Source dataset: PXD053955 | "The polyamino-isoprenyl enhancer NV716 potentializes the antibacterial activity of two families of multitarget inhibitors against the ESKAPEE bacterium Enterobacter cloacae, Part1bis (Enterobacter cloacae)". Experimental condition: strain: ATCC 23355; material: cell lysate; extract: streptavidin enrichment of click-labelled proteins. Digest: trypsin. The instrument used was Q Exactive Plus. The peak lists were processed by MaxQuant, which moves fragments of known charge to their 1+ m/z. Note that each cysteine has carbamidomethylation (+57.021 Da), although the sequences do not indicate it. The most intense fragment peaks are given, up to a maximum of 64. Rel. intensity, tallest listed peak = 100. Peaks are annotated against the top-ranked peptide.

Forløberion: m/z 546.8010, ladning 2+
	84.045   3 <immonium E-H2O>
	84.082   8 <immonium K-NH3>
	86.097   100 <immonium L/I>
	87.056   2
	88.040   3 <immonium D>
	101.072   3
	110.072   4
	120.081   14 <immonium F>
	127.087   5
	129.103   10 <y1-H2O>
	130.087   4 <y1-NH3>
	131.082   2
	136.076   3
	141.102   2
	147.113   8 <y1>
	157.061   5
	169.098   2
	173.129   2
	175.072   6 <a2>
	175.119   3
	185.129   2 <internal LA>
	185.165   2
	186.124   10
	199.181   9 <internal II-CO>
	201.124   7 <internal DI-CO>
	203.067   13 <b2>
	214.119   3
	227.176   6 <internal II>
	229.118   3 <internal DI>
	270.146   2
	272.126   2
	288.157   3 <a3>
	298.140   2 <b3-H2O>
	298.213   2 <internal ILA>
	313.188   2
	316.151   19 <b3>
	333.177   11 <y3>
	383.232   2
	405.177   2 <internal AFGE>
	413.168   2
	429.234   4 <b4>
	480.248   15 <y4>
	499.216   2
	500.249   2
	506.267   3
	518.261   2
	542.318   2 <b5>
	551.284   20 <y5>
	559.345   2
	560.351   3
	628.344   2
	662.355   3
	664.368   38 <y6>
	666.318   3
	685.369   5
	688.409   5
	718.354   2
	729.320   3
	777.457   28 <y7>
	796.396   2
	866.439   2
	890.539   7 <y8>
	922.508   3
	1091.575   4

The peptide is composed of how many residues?
Number of residues: 10.

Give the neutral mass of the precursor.
First m/z − 1.00728, then × 2: 1091.587 Da.

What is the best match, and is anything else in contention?
SDIILAFGEK, probability 99%

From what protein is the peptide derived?
Glycosyltransferase family 4 protein (HWQ14_12980, A0A7H8UF14), residues 130 to 139.

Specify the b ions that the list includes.
b2, b3, b4 and b5.

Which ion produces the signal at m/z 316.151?
You are looking at b3 at m/z 316.151, which corresponds to the first 3 residues (SDI), charge 1+.

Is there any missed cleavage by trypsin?
There are none.